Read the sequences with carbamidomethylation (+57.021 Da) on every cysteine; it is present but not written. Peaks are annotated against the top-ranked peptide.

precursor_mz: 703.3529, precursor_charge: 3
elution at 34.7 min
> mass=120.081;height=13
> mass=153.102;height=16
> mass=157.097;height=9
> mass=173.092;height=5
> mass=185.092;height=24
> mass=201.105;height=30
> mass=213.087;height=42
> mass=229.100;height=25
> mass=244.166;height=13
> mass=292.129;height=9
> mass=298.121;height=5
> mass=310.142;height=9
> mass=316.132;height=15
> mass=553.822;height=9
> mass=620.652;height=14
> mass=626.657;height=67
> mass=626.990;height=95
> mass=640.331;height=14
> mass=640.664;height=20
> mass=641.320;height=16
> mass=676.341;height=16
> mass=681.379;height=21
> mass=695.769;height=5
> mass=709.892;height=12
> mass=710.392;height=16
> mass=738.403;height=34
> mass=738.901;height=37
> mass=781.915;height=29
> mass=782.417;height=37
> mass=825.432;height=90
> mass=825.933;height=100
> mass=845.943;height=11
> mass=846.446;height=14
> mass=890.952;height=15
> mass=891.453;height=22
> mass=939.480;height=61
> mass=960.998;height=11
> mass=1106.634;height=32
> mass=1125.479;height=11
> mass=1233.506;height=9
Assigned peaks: y2 +PK = 244.166; y11 = 1106.634; y11²⁺ = 553.822; y14²⁺ +PSA = 681.379; y15²⁺ +G = 709.892; y16²⁺ +G = 738.403; y17²⁺ +S = 781.915; y18²⁺ +S = 825.432; y19²⁺ +M = 890.952; y20²⁺ +P = 939.480; y20³⁺ = 626.657; y3-H2O²⁺ = 157.097; y4-NH3²⁺ = 201.105; b2-H2O = 213.087; b3-H2O = 310.142; int. SPM-H2O = 298.121; int. SPM = 316.132; y20³⁺ 13C = 626.990; y15²⁺ 13C = 710.392; y16²⁺ 13C = 738.901; y17²⁺ 13C = 782.417; y18²⁺ 13C = 825.933; y19²⁺ 13C = 891.453
Interpretation: [Acetyl]-TSPMSSGGPSAPGLRPPASSPK (confidence 0.90)
PTMs: acetylation on the N-terminus | Theoretical neutral mass: 2107.0368 Da | Error: +0.0 ppm | Matched intensity: 77% | Backbone bonds with an ion: 9 of 21 | Measured neutral mass: 2107.037 Da

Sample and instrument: Material from Homo sapiens was analysed. Enzyme used for proteolysis: trypsin. How were the ions fragmented? By HCD.